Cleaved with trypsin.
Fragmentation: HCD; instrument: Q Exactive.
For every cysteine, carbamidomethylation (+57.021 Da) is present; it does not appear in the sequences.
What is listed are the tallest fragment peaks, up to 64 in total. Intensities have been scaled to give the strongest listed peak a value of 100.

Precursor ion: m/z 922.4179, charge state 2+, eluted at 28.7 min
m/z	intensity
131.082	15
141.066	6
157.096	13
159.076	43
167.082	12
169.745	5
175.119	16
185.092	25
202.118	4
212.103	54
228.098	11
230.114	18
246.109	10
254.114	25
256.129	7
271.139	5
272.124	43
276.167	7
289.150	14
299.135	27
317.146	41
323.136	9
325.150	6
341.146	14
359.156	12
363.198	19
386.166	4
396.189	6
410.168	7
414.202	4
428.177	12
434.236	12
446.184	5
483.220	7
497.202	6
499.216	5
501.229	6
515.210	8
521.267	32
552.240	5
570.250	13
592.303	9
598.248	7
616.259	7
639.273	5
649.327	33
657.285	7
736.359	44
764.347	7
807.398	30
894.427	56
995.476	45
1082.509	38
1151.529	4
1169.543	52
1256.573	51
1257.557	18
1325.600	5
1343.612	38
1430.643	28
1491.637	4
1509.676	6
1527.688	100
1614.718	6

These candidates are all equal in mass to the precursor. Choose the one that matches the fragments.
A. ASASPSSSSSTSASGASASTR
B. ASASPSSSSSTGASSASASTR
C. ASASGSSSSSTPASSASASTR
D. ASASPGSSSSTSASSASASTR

Choice A, ASASPSSSSSTSASGASASTR. The counts of b and y ions that match are 24 for A, 21 for B, 12 for C and 14 for D.

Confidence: firm, 99%
Assigned peaks: a2 = 131.08; b2-H2O = 141.07; SP-CO internal = 157.10; b2 = 159.08; SP-H2O internal = 167.08; y1 = 175.12; SP internal = 185.09; a3 = 202.12; b3-H2O = 212.10; SAS-H2O internal = 228.10; b3 = 230.11; SAS internal = 246.11; SPS-H2O internal = 254.11; ASP internal = 256.13; SPS internal = 272.12; y2 = 276.17; a4 = 289.15; b4-H2O = 299.14; b4 = 317.15; SPSS internal = 359.16; y3 = 363.20; b5-H2O = 396.19; b5 = 414.20; y4 = 434.24; b6-H2O = 483.22; b6 = 501.23; y5 = 521.27; b7-H2O = 570.25; y6 = 592.30; y7 = 649.33; b8-H2O = 657.29; y8 = 736.36; y17++ = 764.35; y9 = 807.40; y10 = 894.43; y11 = 995.48; y12 = 1082.51; y13-H2O = 1151.53; y13 = 1169.54; y14 = 1256.57; y15-H2O = 1325.60; y15 = 1343.61; y16 = 1430.64; y17-H2O = 1509.68; y17 = 1527.69; y18 = 1614.72